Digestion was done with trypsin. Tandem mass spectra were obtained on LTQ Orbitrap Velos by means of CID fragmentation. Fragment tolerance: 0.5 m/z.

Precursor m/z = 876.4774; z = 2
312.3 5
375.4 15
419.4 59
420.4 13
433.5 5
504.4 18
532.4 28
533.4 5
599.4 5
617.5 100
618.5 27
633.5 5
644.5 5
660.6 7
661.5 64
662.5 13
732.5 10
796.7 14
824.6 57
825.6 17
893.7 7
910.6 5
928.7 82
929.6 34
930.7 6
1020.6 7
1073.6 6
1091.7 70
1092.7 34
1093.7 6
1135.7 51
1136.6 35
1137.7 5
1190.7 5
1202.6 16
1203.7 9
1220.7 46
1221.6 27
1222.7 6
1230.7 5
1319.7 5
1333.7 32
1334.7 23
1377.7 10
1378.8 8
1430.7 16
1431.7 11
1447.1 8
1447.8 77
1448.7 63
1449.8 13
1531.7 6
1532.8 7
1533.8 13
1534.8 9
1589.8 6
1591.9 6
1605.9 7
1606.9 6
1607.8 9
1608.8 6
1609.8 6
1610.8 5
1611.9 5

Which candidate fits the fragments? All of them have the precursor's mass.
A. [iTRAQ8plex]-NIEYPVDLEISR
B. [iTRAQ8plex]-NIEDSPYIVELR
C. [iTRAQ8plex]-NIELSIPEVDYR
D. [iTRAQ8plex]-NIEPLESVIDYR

A, i.e. [iTRAQ8plex]-NIEYPVDLEISR.

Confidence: almost certain
Peak annotations: [(375.4, "y3"), (419.4, "b1"), (420.4, "b1 isotope"), (504.4, "y4 or a2"), (532.4, "b2"), (533.4, "b2 isotope"), (599.4, "y5-H2O"), (617.5, "y5"), (618.5, "y5 isotope"), (633.5, "a3"), (644.5, "b3-NH3"), (661.5, "b3"), (662.5, "b3 isotope"), (732.5, "y6"), (796.7, "a4"), (824.6, "b4"), (825.6, "b4 isotope"), (893.7, "a5"), (910.6, "y8-H2O"), (928.7, "y8"), (929.6, "y8 isotope"), (1020.6, "b6"), (1073.6, "y9-H2O"), (1091.7, "y9"), (1092.7, "y9 isotope"), (1135.7, "b7"), (1136.6, "b7 isotope"), (1202.6, "y10-H2O"), (1220.7, "y10"), (1221.6, "y10 isotope"), (1230.7, "b8-H2O"), (1333.7, "y11"), (1334.7, "y11 isotope"), (1377.7, "b9"), (1378.8, "b9 isotope")]